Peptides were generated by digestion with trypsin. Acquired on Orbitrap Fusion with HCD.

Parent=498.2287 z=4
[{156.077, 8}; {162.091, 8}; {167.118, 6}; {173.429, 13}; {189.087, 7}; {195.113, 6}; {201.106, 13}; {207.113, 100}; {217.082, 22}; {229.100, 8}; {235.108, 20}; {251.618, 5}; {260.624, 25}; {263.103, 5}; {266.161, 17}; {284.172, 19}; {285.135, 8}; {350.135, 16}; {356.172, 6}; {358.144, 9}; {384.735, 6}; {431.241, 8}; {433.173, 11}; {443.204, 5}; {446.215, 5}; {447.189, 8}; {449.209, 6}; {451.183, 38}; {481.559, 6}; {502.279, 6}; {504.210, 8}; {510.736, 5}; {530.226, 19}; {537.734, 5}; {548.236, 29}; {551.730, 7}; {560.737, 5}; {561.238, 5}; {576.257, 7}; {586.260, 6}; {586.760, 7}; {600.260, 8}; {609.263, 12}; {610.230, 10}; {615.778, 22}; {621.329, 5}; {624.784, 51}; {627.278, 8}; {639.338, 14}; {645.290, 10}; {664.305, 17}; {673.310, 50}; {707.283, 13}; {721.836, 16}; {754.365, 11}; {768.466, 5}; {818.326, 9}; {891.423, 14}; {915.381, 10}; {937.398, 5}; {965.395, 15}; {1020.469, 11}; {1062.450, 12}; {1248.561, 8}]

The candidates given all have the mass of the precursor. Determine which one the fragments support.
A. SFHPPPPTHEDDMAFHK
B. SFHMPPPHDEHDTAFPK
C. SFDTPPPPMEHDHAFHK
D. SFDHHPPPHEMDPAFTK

C fits best. Matched b and y fragment ions: 5 for A, 2 for B, 21 for C and 2 for D.

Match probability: 0.99
Fragment matches:
internal PP-CO: 167.118
internal DT-CO: 189.087
internal PP: 195.113
internal PM-CO: 201.106
a_2: 207.113
internal DT: 217.082
internal PM: 229.100
b_2: 235.108
internal FD: 263.103
y_2-H2O: 266.161
y_2: 284.172
internal FH: 285.135
b_3: 350.135
internal HAF: 356.172
internal PME: 358.144
y_3: 431.241
b_4-H2O: 433.173
y_7²⁺: 446.215
y_11³⁺: 449.209
b_4: 451.183
y_12³⁺: 481.559
y_4: 502.279
y_8²⁺: 510.736
b_5-H2O: 530.226
b_5: 548.236
y_9²⁺: 576.257
internal PMEHD: 610.230
y_10-H2O²⁺: 615.778
y_10²⁺: 624.784
b_6-H2O: 627.278
y_5: 639.338
b_6: 645.290
y_11-H2O²⁺: 664.305
y_11²⁺: 673.310
internal PPMEHD: 707.283
y_12²⁺: 721.836
y_6: 754.365
y_7: 891.423
y_8: 1020.469
y_10: 1248.561